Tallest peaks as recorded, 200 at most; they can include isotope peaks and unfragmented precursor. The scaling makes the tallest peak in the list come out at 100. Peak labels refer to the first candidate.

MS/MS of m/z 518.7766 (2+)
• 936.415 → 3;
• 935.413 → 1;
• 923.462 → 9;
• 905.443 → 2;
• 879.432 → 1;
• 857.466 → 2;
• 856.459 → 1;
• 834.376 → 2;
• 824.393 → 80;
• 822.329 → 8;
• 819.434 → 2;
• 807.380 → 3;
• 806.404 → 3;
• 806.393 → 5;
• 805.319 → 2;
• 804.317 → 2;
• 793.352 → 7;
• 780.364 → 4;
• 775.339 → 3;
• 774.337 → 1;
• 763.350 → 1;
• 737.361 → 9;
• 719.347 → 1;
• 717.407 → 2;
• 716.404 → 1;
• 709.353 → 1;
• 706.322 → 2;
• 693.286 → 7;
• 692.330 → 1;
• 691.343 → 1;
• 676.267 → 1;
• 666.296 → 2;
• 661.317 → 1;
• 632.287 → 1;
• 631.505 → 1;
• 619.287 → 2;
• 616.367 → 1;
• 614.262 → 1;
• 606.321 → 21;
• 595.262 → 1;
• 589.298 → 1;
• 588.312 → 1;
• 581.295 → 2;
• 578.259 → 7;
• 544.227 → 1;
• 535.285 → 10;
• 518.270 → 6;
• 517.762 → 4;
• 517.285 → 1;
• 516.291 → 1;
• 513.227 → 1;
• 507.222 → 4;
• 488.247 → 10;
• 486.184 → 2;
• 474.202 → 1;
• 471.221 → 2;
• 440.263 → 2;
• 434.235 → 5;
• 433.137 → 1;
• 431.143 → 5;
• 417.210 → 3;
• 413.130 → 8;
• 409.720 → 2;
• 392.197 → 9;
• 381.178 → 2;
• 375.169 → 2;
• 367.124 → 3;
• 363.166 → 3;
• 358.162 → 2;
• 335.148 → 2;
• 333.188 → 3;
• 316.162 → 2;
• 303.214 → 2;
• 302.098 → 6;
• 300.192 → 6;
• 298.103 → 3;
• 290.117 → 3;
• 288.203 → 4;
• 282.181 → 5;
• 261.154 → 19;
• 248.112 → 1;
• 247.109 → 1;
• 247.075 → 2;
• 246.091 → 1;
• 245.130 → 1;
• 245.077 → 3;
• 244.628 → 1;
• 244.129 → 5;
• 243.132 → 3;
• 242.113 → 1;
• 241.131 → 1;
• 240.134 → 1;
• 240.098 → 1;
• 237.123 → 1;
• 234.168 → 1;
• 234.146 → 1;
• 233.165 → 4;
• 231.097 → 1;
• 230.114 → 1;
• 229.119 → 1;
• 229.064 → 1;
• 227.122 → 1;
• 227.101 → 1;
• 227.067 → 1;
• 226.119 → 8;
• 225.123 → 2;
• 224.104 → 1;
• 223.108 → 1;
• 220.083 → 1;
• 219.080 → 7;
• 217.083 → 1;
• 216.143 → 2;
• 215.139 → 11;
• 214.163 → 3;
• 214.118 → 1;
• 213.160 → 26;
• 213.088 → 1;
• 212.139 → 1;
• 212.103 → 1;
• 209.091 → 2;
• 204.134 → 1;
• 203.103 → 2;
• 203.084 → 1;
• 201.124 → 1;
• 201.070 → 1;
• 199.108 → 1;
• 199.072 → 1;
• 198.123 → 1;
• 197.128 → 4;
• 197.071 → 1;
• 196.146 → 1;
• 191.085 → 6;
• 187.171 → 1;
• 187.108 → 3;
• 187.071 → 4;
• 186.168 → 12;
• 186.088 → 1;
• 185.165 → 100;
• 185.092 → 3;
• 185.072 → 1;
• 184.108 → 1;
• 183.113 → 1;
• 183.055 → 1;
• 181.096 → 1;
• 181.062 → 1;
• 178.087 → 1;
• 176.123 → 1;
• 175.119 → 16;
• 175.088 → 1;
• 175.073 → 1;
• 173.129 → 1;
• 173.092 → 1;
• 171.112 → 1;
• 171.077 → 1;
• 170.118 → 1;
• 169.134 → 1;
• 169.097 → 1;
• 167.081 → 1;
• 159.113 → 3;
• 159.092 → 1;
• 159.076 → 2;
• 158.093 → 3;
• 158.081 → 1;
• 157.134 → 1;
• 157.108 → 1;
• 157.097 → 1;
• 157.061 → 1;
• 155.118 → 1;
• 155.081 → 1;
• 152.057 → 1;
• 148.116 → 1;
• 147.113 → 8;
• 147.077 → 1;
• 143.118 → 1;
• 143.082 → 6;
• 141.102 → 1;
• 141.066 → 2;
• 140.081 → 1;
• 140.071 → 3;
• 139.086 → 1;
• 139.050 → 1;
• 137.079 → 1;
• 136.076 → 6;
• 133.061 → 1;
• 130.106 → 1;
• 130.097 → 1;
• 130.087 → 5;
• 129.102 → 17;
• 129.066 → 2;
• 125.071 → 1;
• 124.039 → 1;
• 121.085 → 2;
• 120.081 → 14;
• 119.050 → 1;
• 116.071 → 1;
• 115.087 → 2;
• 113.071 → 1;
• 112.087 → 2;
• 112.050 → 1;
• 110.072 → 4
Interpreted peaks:
a(2)+ 185.165
y(8)+ 824.393
b(2)+ 213.160
y(6)+ 606.321
y(1)+ 175.119
a(2)+ isotope 186.168
y(5)+ 535.285
y(7)+ 737.361
y(9)+ 923.462
internal SM 219.080
internal SM-CO 191.085
b(3)+ 300.192
b(3)-H2O+ 282.181
y(4)+ 434.235
internal SMA 290.117
y(1)-NH3+ 158.093
internal TT-H2O 185.092
b(2)+ isotope 214.163
y(4)-NH3+ 417.210
y(3)+ 333.188
internal VS 187.108
internal VS-CO 159.113
y(3)-NH3+ 316.162
internal TG 159.076
internal TT 203.103
imm(R-NH3) 112.087
internal TG-H2O 141.066
y(9)-H2O+ 905.443
y(6)-H2O+ 588.312
internal AT-H2O 155.081
y(6)-NH3+ 589.298
y(1)-H2O+ 157.108
internal AT 173.092
y(1)+ isotope 176.123
internal MA 203.084
internal SM-H2O 201.070
internal VS-H2O 169.097
y(7)-H2O+ 719.347
internal MA-CO 175.088
a(2)+ 2nd isotope 187.171
internal SM isotope 220.083
Interpretation: IVSMATTGTR (0.99)
Mods: none | Calculated mass: 1035.5383 Da | Precursor mass error: +0.4 ppm | Explained intensity: 50% | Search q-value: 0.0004 | Order taken from the database: G8-T9

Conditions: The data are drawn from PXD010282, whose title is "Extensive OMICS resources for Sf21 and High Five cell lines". Organisms in this study: Spodoptera frugiperda and Trichoplusia ni. Conditions of this sample: strain: Sf21; material: cells; extract: tryptic peptides, high pH reversed-phase prefractionated; method: MaxQuant Andromeda peak list, HCD FTMS. Proteolytic enzyme: trypsin. These are deconvoluted peaks, so an ion of higher charge, the precursor included, can appear at its 1+ m/z.